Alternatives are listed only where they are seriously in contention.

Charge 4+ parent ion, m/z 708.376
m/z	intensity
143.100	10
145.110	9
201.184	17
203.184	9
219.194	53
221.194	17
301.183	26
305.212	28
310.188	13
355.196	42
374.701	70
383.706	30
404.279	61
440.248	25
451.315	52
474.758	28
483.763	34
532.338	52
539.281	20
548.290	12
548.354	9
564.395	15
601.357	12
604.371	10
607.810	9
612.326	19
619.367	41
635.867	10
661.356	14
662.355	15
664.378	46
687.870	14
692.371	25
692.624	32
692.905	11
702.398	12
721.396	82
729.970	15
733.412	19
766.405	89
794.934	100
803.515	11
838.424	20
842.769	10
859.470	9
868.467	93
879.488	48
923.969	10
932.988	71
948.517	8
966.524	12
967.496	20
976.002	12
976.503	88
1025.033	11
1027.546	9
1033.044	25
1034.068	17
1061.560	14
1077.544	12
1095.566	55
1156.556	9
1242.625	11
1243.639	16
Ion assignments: none
Proposed sequence: none found

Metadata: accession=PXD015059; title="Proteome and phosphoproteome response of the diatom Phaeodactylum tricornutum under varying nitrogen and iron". Organism: Phaeodactylum tricornutum. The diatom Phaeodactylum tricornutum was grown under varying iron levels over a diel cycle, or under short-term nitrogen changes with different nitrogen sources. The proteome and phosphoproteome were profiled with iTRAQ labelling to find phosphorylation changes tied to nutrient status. Experimental condition: material: cells. Protein cleavage by trypsin. These spectra were measured on LTQ Orbitrap Velos.